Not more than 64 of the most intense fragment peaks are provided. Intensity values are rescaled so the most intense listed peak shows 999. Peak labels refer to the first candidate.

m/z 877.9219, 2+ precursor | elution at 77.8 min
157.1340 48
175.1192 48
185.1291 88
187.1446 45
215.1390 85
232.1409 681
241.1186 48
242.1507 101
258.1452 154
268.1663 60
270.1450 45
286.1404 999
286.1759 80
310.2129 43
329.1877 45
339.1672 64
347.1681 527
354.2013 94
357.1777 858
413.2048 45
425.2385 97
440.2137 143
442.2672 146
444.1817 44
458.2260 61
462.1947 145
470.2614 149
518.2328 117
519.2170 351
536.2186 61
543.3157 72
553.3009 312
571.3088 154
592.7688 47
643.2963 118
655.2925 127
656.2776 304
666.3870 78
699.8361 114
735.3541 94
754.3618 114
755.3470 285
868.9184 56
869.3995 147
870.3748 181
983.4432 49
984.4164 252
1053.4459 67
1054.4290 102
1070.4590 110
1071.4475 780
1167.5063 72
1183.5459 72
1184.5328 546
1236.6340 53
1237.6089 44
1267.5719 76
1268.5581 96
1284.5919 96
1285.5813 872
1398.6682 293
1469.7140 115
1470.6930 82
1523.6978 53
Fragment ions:
175.1192 y(1)
232.1409 y(2)
347.1681 y(3)
462.1947 y(4)
519.2170 y(5)
656.2776 y(6)
755.3470 y(7)
870.3748 y(8)
984.4164 y(9)
1071.4475 y(10)
1184.5328 y(11)
592.7688 y(11)^2
1285.5813 y(12)
643.2963 y(12)^2
1398.6682 y(13)
699.8361 y(13)^2
1469.7140 y(14)
735.3541 y(14)^2
286.1404 b(3)
357.1777 b(4)
470.2614 b(5)
571.3088 b(6)
1236.6340 b(12)
1523.6978 b(15)
444.1817 y(4)-H2O
1053.4459 y(10)-H2O
1054.4290 y(10)-NH3
1167.5063 y(11)-NH3
1267.5719 y(12)-H2O
1268.5581 y(12)-NH3
339.1672 b(4)-H2O
553.3009 b(6)-H2O
666.3870 b(7)-H2O
258.1452 a(3)
442.2672 a(5)
543.3157 a(6)
868.9184 parent-H2O^2
869.3995 parent-NH3^2
157.1340 int LA-CO
185.1291 int LA
187.1446 int LT-CO
215.1390 int LT
242.1507 int GLA
268.1663 int ALT-H2O
286.1759 int ALT
Peptide call: DGLALTLSNDVHGN[Deamidated]DGR (almost certain)
Modifications: deamidation on N14
Chemical formula: C71H115N23O29
Explained intensity: 87%
Cleavages seen: 14 of 16
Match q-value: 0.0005
Neutral mass: 1753.829 Da
Stretches of unproven order: D1-L3

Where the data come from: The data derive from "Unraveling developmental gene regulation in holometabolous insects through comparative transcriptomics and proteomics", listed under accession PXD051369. Sampled organism(s): Bombyx mori. Sample details: material: whole animal; time: egg, freshly laid (white); stage: egg. Proteins were subjected to digestion with trypsin. Run on Orbitrap Exploris 480, fragmented with HCD.